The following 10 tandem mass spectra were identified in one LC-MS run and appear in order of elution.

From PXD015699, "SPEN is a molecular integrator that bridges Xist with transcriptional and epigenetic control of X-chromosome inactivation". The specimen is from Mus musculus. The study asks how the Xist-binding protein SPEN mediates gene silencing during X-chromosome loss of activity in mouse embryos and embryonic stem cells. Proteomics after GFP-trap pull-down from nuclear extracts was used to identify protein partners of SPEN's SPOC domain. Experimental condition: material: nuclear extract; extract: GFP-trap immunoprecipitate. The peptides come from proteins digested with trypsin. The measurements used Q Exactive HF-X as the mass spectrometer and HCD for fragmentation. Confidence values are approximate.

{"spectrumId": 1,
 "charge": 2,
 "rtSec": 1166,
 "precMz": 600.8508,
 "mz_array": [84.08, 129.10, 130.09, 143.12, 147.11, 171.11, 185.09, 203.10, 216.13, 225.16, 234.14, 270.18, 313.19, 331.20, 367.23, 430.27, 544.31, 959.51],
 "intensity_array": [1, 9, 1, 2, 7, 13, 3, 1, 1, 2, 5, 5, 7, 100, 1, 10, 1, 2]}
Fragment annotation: {"y1-H2O": 129.10, "y1": 147.11, "b2-NH3": 225.16, "y9": 959.51, "imm K-NH3": 84.08, "y10++": 544.31, "y1-NH3": 130.09}
Top candidate: IKDDNGLVAKK (0.90)

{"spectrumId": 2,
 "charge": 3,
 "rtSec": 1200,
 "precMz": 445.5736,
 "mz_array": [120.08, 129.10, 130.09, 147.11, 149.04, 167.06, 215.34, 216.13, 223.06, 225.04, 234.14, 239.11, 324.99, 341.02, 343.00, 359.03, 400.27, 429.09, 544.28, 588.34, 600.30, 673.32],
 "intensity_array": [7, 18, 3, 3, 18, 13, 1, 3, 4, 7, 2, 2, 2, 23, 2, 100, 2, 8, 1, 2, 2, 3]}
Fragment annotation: {"y1-H2O": 129.10, "imm F": 120.08, "y1": 147.11, "y1-NH3": 130.09, "y5": 588.34, "y3": 400.27, "b6": 600.30}
Top candidate: KPEASSFSTPRK (0.90)

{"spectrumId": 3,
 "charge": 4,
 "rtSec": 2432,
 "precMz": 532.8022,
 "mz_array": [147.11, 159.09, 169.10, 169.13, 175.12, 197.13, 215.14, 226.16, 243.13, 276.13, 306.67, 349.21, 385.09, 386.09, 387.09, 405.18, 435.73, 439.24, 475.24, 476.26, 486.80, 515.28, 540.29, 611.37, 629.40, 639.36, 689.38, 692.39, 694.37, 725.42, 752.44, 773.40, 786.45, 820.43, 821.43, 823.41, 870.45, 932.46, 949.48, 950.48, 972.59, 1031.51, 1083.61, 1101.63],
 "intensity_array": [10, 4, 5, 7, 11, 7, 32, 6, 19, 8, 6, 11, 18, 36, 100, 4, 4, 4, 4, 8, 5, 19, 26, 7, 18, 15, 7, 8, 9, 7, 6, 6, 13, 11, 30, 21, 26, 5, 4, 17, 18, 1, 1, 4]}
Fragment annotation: {"b5": 540.29, "y8": 972.59, "y5": 629.40, "b6": 639.36, "y13-NH3++": 786.45, "y1": 147.11, "b7": 752.44, "y8++": 486.80, "b4": 439.24, "y9": 1101.63, "int FQE": 405.18, "y9-H2O": 1083.61}
Top candidate: ARPNTVIFQEPFVPKKEK (0.90)

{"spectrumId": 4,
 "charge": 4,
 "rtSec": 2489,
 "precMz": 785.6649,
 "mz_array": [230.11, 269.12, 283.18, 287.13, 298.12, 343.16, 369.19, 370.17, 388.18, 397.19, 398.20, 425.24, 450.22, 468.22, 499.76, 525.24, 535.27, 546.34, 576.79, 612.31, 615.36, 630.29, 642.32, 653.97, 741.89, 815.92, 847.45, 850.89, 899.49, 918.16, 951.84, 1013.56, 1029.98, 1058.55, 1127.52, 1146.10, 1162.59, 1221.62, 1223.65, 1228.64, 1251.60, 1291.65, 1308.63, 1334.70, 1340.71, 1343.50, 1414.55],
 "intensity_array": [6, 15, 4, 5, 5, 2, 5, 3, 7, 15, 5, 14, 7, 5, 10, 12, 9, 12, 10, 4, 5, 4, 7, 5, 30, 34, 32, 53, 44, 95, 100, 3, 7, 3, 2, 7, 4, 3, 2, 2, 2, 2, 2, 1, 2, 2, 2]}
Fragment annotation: {"y26+++": 951.84, "y25+++": 918.16, "y14++": 815.92, "b3-H2O": 269.12, "y7++": 425.24, "b22++": 1146.10, "b4": 388.18, "int TQ": 230.11, "b3": 287.13, "y5": 615.36, "y10": 1162.59, "b4-H2O": 370.17, "int GGVE": 343.16}
Top candidate: GTQTGGVEQTRLPAIPTNRPSEPHAQLQR (0.90)

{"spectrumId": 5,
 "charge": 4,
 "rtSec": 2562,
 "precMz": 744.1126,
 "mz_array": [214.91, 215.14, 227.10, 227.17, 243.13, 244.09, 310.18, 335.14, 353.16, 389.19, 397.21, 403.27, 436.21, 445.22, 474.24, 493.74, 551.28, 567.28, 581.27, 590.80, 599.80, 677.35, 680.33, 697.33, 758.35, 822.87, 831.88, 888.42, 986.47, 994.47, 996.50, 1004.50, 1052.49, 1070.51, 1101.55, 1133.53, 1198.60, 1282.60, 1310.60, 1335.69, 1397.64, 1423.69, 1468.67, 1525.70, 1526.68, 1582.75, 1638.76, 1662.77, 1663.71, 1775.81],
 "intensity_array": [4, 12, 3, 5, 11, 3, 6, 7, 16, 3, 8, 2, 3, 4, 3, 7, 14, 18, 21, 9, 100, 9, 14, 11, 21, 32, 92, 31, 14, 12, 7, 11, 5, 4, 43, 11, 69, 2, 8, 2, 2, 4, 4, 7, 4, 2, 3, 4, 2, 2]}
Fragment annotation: {"y10++": 599.80, "b16++": 831.88, "y10": 1198.60, "y9": 1101.55, "b16-H2O++": 822.87, "b17++": 888.42, "b15-H2O++": 758.35, "b11++": 567.28, "b4": 353.16, "b13++": 680.33, "b10": 986.47, "y9++": 551.28, "int EI-CO": 215.14, "y17++": 994.47, "y5": 697.33, "y8": 1004.50, "int EI": 243.13, "y10-H2O++": 590.80, "b7": 677.35, "y3": 397.21, "b4-H2O": 335.14, "b10++": 493.74, "y2": 310.18, "y12-NH3": 1423.69, "int PE": 227.10, "y7++": 474.24, "int PPGH": 389.19}
Top candidate: HGGTPARPPDFPESSEIPPGHIYHSYK (0.99)

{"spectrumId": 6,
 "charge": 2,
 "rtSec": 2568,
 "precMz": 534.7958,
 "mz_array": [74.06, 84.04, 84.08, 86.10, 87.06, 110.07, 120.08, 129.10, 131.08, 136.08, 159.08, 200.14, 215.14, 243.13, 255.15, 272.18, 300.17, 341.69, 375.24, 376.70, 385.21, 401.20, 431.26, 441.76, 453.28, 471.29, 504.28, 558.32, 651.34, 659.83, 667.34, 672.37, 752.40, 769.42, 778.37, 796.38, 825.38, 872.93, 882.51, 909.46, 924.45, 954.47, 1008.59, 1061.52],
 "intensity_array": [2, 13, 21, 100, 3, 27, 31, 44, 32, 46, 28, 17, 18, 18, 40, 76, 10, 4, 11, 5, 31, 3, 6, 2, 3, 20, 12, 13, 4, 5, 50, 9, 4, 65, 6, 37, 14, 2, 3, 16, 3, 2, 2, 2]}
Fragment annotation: {"imm L/I": 86.10, "a2": 272.18, "y8": 769.42, "y1-H2O": 129.10, "y8++": 385.21, "imm K-NH3": 84.08, "y5": 471.29, "y6": 558.32, "b2": 300.17, "y7": 672.37, "y8-NH3++": 376.70, "y8-NH3": 752.40, "imm N": 87.06, "y9": 882.51, "y9++": 441.76}
Top candidate: WLPNSPGVAK (0.99)

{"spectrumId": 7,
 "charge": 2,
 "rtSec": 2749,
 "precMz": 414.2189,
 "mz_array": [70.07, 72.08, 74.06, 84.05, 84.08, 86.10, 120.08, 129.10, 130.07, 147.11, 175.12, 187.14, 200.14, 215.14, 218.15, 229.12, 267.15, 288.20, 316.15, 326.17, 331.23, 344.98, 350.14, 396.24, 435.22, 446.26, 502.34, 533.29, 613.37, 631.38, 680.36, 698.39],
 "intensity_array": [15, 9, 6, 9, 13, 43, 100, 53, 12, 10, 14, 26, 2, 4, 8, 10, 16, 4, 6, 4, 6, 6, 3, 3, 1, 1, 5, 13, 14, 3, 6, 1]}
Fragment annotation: {"imm F": 120.08, "y1-H2O": 129.10, "imm L/I": 86.10, "y5++": 267.15, "y5": 533.29, "imm K-NH3": 84.08, "int DL": 229.12, "y1": 147.11, "y2": 218.15, "y6": 680.36, "y3": 331.23, "int SDL": 316.15, "int FSD": 350.14, "y2-H2O": 200.14, "y4": 446.26}
Top candidate: FFSDLAK (0.99)

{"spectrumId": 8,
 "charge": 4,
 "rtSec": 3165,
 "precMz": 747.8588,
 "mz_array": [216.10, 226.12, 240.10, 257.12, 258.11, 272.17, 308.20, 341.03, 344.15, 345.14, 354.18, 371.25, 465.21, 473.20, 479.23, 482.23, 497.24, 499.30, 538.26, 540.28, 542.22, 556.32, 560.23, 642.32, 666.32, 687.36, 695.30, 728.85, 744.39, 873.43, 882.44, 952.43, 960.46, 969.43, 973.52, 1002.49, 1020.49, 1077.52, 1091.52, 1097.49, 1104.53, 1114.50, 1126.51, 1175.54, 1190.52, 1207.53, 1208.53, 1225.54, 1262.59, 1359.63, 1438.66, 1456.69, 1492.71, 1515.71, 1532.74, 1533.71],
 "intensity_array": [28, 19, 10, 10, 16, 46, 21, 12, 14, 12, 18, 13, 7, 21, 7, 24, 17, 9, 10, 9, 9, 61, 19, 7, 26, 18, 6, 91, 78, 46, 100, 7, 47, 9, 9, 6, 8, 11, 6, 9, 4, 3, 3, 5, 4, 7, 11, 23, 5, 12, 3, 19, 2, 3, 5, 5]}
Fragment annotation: {"y17++": 882.44, "y14++": 728.85, "y7": 744.39, "y5": 556.32, "y9": 960.46, "y8": 873.43, "y2": 272.17, "b2": 216.10, "int PSPQQQ": 666.32, "int PQQQ": 482.23, "b11": 1225.54, "int PPL": 308.20, "b4": 473.20, "int PQ": 226.12, "b5": 560.23, "y14": 1456.69, "y6": 687.36, "int PQQ": 354.18, "int PPSSQ": 497.24, "int QE": 258.11, "b3": 344.15, "y3": 371.25, "int QES": 345.14, "y13": 1359.63, "b11-NH3": 1208.53, "int QE-H2O": 240.10, "int QQ": 257.12, "int PSPQQ": 538.26, "b9": 969.43, "b5-H2O": 542.22, "y4": 499.30, "b10": 1097.49, "b11-H2O": 1207.53, "y12": 1262.59, "b14": 1532.74, "y11": 1175.54, "b14-NH3": 1515.71, "y14-H2O": 1438.66}
Top candidate: SQQESPSPQQQPPLPPSSQSEGMGQVPR (0.99)

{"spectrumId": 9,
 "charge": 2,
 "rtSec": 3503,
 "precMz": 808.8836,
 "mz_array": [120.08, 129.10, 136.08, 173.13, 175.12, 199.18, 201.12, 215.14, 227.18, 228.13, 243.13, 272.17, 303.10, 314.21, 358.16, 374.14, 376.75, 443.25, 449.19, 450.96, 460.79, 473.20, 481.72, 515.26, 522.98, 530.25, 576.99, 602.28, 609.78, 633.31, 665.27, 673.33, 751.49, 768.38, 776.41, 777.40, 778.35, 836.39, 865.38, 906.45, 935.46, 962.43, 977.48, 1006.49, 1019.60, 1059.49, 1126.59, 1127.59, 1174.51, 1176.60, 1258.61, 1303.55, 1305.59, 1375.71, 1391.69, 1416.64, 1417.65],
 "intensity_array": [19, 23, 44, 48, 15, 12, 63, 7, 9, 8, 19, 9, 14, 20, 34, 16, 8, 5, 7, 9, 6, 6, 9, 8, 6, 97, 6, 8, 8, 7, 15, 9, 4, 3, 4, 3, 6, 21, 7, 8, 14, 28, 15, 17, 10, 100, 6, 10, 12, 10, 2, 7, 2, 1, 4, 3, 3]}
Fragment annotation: {"y11": 1059.49, "y11++": 530.25, "b2": 201.12, "a2": 173.13, "int LED": 358.16, "y10": 962.43, "b3": 314.21, "int LE": 243.13, "y7": 665.27, "y1": 175.12, "y12": 1174.51, "int IL-CO": 199.18, "y10++": 481.72, "int IL": 227.18, "int LE-CO": 215.14, "y5": 449.19, "y13": 1303.55, "y9": 865.38, "y8": 778.35, "y10-NH3++": 473.20, "b4": 443.25, "y14 iso1": 1417.65, "y14": 1416.64}
Top candidate: SILEDPPSISEGCGGR (0.99)

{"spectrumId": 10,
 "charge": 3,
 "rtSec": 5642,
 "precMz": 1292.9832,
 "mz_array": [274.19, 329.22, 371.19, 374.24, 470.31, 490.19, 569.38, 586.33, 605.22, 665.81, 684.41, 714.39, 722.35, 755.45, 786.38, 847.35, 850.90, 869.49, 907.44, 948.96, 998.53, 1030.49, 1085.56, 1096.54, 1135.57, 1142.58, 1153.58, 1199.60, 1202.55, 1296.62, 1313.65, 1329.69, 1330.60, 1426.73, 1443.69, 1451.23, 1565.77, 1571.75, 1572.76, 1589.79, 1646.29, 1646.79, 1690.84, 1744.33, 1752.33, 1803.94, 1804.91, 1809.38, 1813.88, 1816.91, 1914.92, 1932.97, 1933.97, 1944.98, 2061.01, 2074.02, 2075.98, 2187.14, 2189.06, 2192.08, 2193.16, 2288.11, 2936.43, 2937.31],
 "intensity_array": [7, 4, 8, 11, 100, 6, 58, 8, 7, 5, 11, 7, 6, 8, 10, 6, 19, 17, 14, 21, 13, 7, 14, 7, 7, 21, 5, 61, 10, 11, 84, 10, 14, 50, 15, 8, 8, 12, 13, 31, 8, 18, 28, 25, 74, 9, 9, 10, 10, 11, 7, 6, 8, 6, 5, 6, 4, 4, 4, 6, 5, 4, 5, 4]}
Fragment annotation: {"y4": 470.31, "y13": 1313.65, "y12": 1199.60, "y5": 569.38, "y14": 1426.73, "y15": 1589.79, "y16": 1690.84, "b31-NH3++": 1744.33, "y11": 1142.58, "y8": 869.49, "y10": 1085.56, "y9": 998.53, "y15-NH3": 1572.76, "y6": 684.41, "y13-NH3": 1296.62, "b3": 374.24, "b15": 1816.91, "y18 iso1": 1933.97, "y7": 755.45, "int LQE": 371.19, "b19-H2O++": 1135.57, "y2": 274.19, "int PDYND": 605.22, "y18": 1932.97, "b16": 1944.98, "b17": 2074.02, "int PDYN": 490.19, "y19": 2061.01}
Top candidate: FLIPDYNDEIRQAQLQELTYLNGGSENADVPVVR (0.99)